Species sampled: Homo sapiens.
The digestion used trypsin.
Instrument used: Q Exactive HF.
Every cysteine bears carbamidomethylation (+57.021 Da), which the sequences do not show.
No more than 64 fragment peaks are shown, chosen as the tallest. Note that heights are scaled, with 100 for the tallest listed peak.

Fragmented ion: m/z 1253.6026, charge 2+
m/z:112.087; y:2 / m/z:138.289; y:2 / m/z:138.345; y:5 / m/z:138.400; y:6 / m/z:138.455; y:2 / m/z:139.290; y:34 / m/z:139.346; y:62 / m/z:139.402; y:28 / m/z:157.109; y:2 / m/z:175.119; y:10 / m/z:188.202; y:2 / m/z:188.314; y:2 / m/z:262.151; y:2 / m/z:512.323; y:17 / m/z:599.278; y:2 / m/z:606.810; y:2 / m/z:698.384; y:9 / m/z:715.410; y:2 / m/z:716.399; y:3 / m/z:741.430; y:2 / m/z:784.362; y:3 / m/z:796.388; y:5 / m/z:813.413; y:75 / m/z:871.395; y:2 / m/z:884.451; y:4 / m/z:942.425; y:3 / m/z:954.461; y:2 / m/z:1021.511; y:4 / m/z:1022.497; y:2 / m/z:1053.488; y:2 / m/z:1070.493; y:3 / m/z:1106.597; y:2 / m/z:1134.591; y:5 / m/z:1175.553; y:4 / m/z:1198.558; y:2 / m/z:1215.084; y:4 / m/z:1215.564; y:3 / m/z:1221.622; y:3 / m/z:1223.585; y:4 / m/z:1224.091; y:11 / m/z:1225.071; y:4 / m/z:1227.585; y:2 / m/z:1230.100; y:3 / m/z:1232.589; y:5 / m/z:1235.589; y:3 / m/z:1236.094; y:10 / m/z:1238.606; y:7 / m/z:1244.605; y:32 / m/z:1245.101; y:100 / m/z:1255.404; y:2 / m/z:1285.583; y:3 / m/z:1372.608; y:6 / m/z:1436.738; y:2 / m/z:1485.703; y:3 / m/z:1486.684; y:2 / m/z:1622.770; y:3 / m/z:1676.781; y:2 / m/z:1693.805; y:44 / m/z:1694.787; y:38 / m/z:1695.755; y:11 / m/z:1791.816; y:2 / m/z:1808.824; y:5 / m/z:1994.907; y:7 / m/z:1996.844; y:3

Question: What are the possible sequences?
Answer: RLLEGEDAHLSSQQASGQSYSSR (0.99)

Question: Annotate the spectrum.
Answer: 175.119: y1, 262.151: y2, 599.278: y5, 784.362: y7, 871.395: y8, 942.425: y9, 1070.493: y10, 1198.558: y11, 1285.583: y12, 1372.608: y13, 1485.703: y14, 1622.770: y15, 1693.805: y16, 1808.824: y17, 1994.907: y19, 1175.553: y22(2+), 512.323: b4, 698.384: b6, 813.413: b7, 884.451: b8, 1021.511: b9, 1134.591: b10, 1221.622: b11, 1436.738: b13, 954.461: b18(2+), 157.109: y1-H2O, 1676.781: y16-NH3, 1791.816: y17-NH3, 796.388: b7-NH3, 1106.597: a10, 1244.605: parent-H2O(2+), 1245.101: parent-NH3(2+), 112.087: immonium R-NH3

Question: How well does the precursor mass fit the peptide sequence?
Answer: From the calculated m/z, 1253.5995, an error of +2.5 ppm follows.

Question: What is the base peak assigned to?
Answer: At m/z 1245.101: parent-NH3(2+), corresponding to the whole peptide after loss of ammonia.

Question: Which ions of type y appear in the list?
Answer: y1, y2, y5, y7, y8, y9, y10, y11, y12, y13, y14, y15, y16, y17, y19 and y22.